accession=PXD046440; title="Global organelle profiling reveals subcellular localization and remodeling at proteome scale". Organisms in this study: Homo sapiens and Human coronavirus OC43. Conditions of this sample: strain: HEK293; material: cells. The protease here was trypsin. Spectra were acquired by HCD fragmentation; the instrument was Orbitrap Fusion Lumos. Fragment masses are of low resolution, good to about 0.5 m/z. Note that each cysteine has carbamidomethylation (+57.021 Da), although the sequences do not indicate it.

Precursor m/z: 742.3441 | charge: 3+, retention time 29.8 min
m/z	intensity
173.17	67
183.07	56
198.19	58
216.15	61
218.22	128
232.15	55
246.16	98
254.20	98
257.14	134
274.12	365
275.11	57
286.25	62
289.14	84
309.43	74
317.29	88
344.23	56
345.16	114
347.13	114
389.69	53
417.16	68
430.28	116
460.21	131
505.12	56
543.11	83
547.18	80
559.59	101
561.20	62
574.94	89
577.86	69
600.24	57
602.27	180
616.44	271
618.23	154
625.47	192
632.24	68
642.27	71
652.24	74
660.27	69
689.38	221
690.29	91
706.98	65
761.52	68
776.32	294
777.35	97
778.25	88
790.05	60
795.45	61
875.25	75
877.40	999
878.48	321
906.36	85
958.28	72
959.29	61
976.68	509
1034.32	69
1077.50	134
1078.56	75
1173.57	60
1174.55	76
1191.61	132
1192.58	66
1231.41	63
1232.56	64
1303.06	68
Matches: {"LCADSACQQNTVTSSGDLVAK": "confident"}
Modified residues: only the fixed ones; Chemical formula: C88H149N27O36S2; Theoretical neutral mass: 2224.0100 Da; Cleavages seen: 16 of 20; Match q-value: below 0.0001; Protein: A-kinase anchor protein 13 (AKAP13, Q12802); Location: 661-681; Neutral mass: 2224.010 Da
Peaks accounted for:
218.22  y2
317.29  y3
430.28  y4
602.27  y6
689.38  y7
776.32  y8
877.40  y9
1077.50  y11
1191.61  y12
660.27  y13++
976.68  y19++
274.12  b2
345.16  b3
460.21  b4
547.18  b5
618.23  b6
906.36  b8
1034.32  b9
574.94  b10++
625.47  b11++
1173.57  y12-H2O
1174.55  y12-NH3
795.45  y15-H2O++
600.24  b6-H2O
616.44  b11-H2O++
246.16  a2
690.29  y7 isotope
777.35  y8 isotope
878.48  y9 isotope
1078.56  y11 isotope
1192.58  y12 isotope